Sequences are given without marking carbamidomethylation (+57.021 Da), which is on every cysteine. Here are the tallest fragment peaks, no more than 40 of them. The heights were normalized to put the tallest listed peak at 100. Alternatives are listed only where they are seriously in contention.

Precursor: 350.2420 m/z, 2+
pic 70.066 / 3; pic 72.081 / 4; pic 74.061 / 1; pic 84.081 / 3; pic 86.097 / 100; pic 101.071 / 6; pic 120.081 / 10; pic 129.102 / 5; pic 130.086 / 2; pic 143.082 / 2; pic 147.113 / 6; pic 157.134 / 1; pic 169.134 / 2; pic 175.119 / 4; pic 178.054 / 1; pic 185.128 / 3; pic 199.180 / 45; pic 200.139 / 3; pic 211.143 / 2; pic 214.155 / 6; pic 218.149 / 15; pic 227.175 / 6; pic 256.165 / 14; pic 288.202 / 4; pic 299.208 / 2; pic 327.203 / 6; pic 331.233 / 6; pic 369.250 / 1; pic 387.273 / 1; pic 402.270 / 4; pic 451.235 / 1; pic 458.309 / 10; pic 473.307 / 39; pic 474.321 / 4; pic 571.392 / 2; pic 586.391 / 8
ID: ILAALAK
Certainty: 0.60
Close rivals: LIAALAK, probability 0.35
Neutral mass: 698.469 Da
What each peak is for the leading candidate:
147.113 y(1)
218.149 y(2)
331.233 y(3)
402.270 y(4)
473.307 y(5)
586.391 y(6)
227.175 b(2)
369.250 b(4)
129.102 y(1)-H2O
130.086 y(1)-NH3
200.139 y(2)-H2O
199.180 a(2)
143.082 AA internal
157.134 LA-CO internal
185.128 LA internal
256.165 LAA internal
327.203 AALA internal
84.081 imm K-NH3
86.097 imm L/I

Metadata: The material is from Amycolatopsis mediterranei S699. Sample conditions: material: cells. Digestion protease: trypsin. Measured on Q Exactive.